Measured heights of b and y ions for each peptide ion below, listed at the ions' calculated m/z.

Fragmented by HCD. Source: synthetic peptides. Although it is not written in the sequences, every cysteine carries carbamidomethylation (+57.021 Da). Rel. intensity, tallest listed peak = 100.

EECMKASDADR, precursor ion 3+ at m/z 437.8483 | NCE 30
mz:175.119 int:75 [y1] / mz:181.095 int:8 [y3^2] / mz:290.146 int:30 [y2] / mz:361.183 int:98 [y3] / mz:381.691 int:40 [y7^2]
mz:447.211 int:13 [y8^2] / mz:476.210 int:60 [y4] / mz:527.226 int:73 [y9^2] / mz:563.242 int:83 [y5] / mz:634.279 int:100 [y6]
mz:762.374 int:38 [y7]

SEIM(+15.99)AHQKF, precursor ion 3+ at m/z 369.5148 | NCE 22
mz:166.086 int:7 [y1] / mz:217.082 int:24 [b2] / mz:294.181 int:3 [y2] / mz:315.672 int:2 [y5^2] / mz:389.189 int:14 [y6^2]
mz:422.240 int:3 [y3] / mz:445.731 int:100 [y7^2] / mz:510.253 int:15 [y8^2] / mz:559.299 int:4 [y4] / mz:630.336 int:10 [y5]
mz:777.371 int:6 [y6]

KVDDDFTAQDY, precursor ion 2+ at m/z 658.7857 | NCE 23
mz:182.081 int:47 [y1] / mz:228.171 int:2 [b2] / mz:297.108 int:100 [y2] / mz:343.198 int:3 [b3] / mz:411.187 int:3 [b7^2]
mz:425.167 int:25 [y3] / mz:446.706 int:6 [b8^2] / mz:458.225 int:5 [b4] / mz:496.204 int:12 [y4] / mz:510.735 int:7 [b9^2]
mz:568.249 int:22 [b10^2] / mz:573.251 int:9 [b5] / mz:597.251 int:9 [y5] / mz:720.320 int:27 [b6] / mz:744.320 int:3 [y6]
mz:821.368 int:48 [b7] / mz:859.347 int:1 [y7] / mz:892.405 int:59 [b8] / mz:1020.463 int:85 [b9] / mz:1089.401 int:1 [y9]
mz:1135.490 int:42 [b10]

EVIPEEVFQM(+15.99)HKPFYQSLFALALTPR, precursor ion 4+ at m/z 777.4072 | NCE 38
mz:175.119 int:21 [y1] / mz:229.118 int:95 [b2] / mz:272.172 int:29 [y2] / mz:342.202 int:8 [b3] / mz:373.219 int:29 [y3]
mz:486.303 int:57 [y4] / mz:557.341 int:100 [y5] / mz:568.298 int:2 [b5] / mz:670.425 int:61 [y6] / mz:741.462 int:61 [y7]
mz:876.496 int:2 [y15^2] / mz:888.530 int:70 [y8] / mz:1001.614 int:11 [y9] / mz:1088.646 int:20 [y10] / mz:1216.705 int:8 [y11]
mz:1334.683 int:3 [y22^2] / mz:1379.768 int:7 [y12] / mz:1623.889 int:18 [y14]

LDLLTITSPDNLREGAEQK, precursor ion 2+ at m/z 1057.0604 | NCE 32
mz:147.113 int:3 [y1] / mz:229.118 int:14 [b2] / mz:275.171 int:3 [y2] / mz:342.202 int:48 [b3] / mz:455.286 int:8 [b4]
mz:532.273 int:3 [y5] / mz:556.334 int:13 [b5] / mz:628.815 int:6 [y11^2] / mz:672.331 int:9 [y12^2] / mz:722.855 int:3 [y13^2]
mz:779.397 int:7 [y14^2] / mz:817.416 int:5 [y7] / mz:829.921 int:16 [y15^2] / mz:886.463 int:9 [y16^2] / mz:943.005 int:9 [y17^2]
mz:1044.543 int:27 [y9] / mz:1256.623 int:72 [y11] / mz:1343.655 int:52 [y12] / mz:1444.703 int:100 [y13] / mz:1557.787 int:32 [y14]
mz:1658.834 int:36 [y15] / mz:1771.918 int:5 [y16]

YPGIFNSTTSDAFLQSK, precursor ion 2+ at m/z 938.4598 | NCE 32
mz:147.113 int:14 [y1] / mz:234.145 int:61 [y2] / mz:261.123 int:25 [b2] / mz:318.145 int:100 [b3] / mz:362.203 int:40 [y3]
mz:431.229 int:33 [b4] / mz:475.287 int:51 [y4] / mz:578.297 int:13 [b5] / mz:622.356 int:28 [y5] / mz:692.340 int:14 [b6]
mz:693.393 int:40 [y6] / mz:779.372 int:5 [b7] / mz:808.420 int:16 [y7] / mz:856.928 int:66 [y16^2] / mz:880.420 int:6 [b8]
mz:895.452 int:29 [y8] / mz:981.468 int:4 [b9] / mz:996.500 int:35 [y9] / mz:1097.547 int:34 [y10] / mz:1183.527 int:20 [b11]
mz:1184.579 int:48 [y11] / mz:1254.564 int:27 [b12] / mz:1298.622 int:52 [y12] / mz:1401.632 int:16 [b13] / mz:1445.691 int:81 [y13]
mz:1514.716 int:5 [b14] / mz:1558.775 int:7 [y14] / mz:1615.796 int:25 [y15] / mz:1712.849 int:2 [y16]

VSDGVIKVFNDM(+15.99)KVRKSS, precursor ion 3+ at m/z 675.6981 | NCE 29
mz:106.050 int:2 [y1] / mz:187.108 int:43 [b2] / mz:193.082 int:4 [y2] / mz:302.135 int:8 [b3] / mz:321.177 int:4 [y3]
mz:352.724 int:3 [y6^2] / mz:359.156 int:40 [b4] / mz:426.242 int:42 [y7^2] / mz:458.225 int:18 [b5] / mz:477.278 int:12 [y4]
mz:483.755 int:4 [y8^2] / mz:540.777 int:6 [y9^2] / mz:571.309 int:7 [b6] / mz:576.346 int:15 [y5] / mz:587.809 int:4 [b11^2]
mz:614.311 int:24 [y10^2] / mz:663.845 int:33 [y11^2] / mz:699.404 int:7 [b7] / mz:704.441 int:9 [y6] / mz:727.893 int:56 [y12^2]
mz:784.435 int:95 [y13^2] / mz:798.472 int:7 [b8] / mz:833.969 int:13 [y14^2] / mz:851.477 int:8 [y7] / mz:862.480 int:40 [y15^2]
mz:917.006 int:3 [b16^2] / mz:919.993 int:85 [y16^2] / mz:945.540 int:2 [b9] / mz:963.509 int:100 [y17^2] / mz:966.504 int:4 [y8]
mz:1059.583 int:2 [b10] / mz:1080.547 int:6 [y9] / mz:1174.610 int:9 [b11] / mz:1227.615 int:8 [y10] / mz:1326.683 int:6 [y11]
mz:1454.778 int:2 [y12]

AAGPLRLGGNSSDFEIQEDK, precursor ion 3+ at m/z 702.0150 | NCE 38
mz:143.081 int:93 [b2] / mz:147.113 int:46 [y1] / mz:200.103 int:22 [b3] / mz:262.140 int:84 [y2] / mz:297.156 int:4 [b4]
mz:391.182 int:58 [y3] / mz:410.240 int:4 [b5] / mz:454.259 int:3 [b10^2] / mz:519.241 int:81 [y4] / mz:566.341 int:20 [b6]
mz:598.805 int:6 [b13^2] / mz:632.325 int:100 [y5] / mz:679.425 int:5 [b7] / mz:736.446 int:7 [b8] / mz:761.368 int:62 [y6]
mz:793.468 int:14 [b9] / mz:904.445 int:5 [y16^2] / mz:907.511 int:28 [b10] / mz:908.436 int:55 [y7] / mz:952.971 int:7 [y17^2]
mz:981.482 int:28 [y18^2] / mz:994.543 int:6 [b11] / mz:1017.000 int:6 [y19^2] / mz:1023.463 int:37 [y8] / mz:1110.495 int:15 [y9]
mz:1196.602 int:27 [b13] / mz:1472.713 int:6 [b15]

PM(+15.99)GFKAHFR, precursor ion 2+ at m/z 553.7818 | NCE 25
mz:175.119 int:29 [y1] / mz:245.095 int:57 [b2] / mz:302.117 int:7 [b3] / mz:322.187 int:13 [y2] / mz:431.738 int:13 [y7^2]
mz:449.185 int:13 [b4] / mz:459.246 int:17 [y3] / mz:505.255 int:85 [y8^2] / mz:530.283 int:36 [y4] / mz:577.280 int:8 [b5]
mz:648.317 int:7 [b6] / mz:658.378 int:31 [y5] / mz:785.376 int:4 [b7] / mz:805.447 int:10 [y6] / mz:862.468 int:100 [y7]
mz:932.445 int:16 [b8] / mz:1009.504 int:11 [y8]

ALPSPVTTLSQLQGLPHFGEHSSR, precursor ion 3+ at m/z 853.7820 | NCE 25
mz:175.119 int:6 [y1] / mz:185.128 int:84 [b2] / mz:282.181 int:16 [b3] / mz:349.183 int:6 [y3] / mz:369.213 int:28 [b4]
mz:410.191 int:3 [y7^2] / mz:466.266 int:3 [b5] / mz:486.242 int:14 [y4] / mz:527.247 int:50 [y9^2] / mz:583.789 int:9 [y10^2]
mz:612.299 int:23 [y11^2] / mz:672.306 int:13 [y6] / mz:676.329 int:11 [y12^2] / mz:732.871 int:17 [y13^2] / mz:796.900 int:12 [y14^2]
mz:819.374 int:16 [y7] / mz:840.416 int:77 [y15^2] / mz:896.958 int:27 [y16^2] / mz:947.482 int:32 [y17^2] / mz:998.006 int:65 [y18^2]
mz:1047.540 int:12 [y19^2] / mz:1053.486 int:54 [y9] / mz:1096.066 int:100 [y20^2] / mz:1166.570 int:5 [y10] / mz:1223.592 int:12 [y11]
mz:1351.650 int:4 [y12] / mz:1679.825 int:4 [y15]

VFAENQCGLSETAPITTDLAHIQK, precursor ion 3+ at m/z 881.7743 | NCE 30
mz:147.113 int:7 [y1] / mz:247.144 int:37 [b2] / mz:275.171 int:8 [y2] / mz:318.181 int:15 [b3] / mz:388.255 int:11 [y3]
mz:447.224 int:10 [b4] / mz:513.783 int:9 [y9^2] / mz:525.314 int:26 [y4] / mz:561.267 int:7 [b5] / mz:570.325 int:2 [y10^2]
mz:596.352 int:18 [y5] / mz:618.851 int:61 [y11^2] / mz:654.370 int:7 [y12^2] / mz:689.325 int:9 [b6] / mz:709.436 int:14 [y6]
mz:812.931 int:3 [y15^2] / mz:824.462 int:13 [y7] / mz:897.983 int:5 [y17^2] / mz:906.377 int:11 [b8] / mz:925.510 int:23 [y8]
mz:977.999 int:5 [y18^2] / mz:1019.461 int:16 [b9] / mz:1026.558 int:58 [y9] / mz:1099.050 int:3 [y20^2] / mz:1139.642 int:12 [y10]
mz:1199.089 int:5 [y22^2] / mz:1236.695 int:100 [y11] / mz:1307.732 int:13 [y12] / mz:1408.779 int:9 [y13] / mz:1624.854 int:7 [y15]